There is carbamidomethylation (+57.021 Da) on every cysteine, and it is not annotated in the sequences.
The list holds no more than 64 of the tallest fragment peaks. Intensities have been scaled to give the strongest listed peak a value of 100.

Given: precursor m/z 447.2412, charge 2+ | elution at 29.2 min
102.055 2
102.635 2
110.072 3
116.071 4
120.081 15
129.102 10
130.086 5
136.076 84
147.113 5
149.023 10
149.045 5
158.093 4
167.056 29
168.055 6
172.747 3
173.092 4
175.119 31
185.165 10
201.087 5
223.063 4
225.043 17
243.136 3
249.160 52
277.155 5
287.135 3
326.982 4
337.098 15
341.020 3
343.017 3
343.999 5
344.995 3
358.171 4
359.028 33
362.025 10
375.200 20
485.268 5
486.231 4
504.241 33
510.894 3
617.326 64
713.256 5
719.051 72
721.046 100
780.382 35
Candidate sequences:
#1 LYIEAER (98%)
Modifications: none | Molecular formula: C40H64N10O13 | Monoisotopic mass: 892.4654 Da | Explained intensity: 48% | Bond coverage: 5 of 6 | Neutral mass: 892.468 Da | Residues whose order the peaks leave open: A5-E6
Assigned peaks: imm E = 102.06; imm Y = 136.08; y1-17 = 158.09; internal EA-28 = 173.09; y1 = 175.12; internal EA = 201.09; internal IE = 243.14; a2 = 249.16; b2 = 277.16; y2-17 = 287.14; y3-17 = 358.17; y3 = 375.20; y4-18 = 486.23; y4 = 504.24; y5 = 617.33; y6 = 780.38

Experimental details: Experimental condition: organism: Treponema pedis; material: cell pellet. The proteins were cleaved with trypsin. The data come from Q Exactive.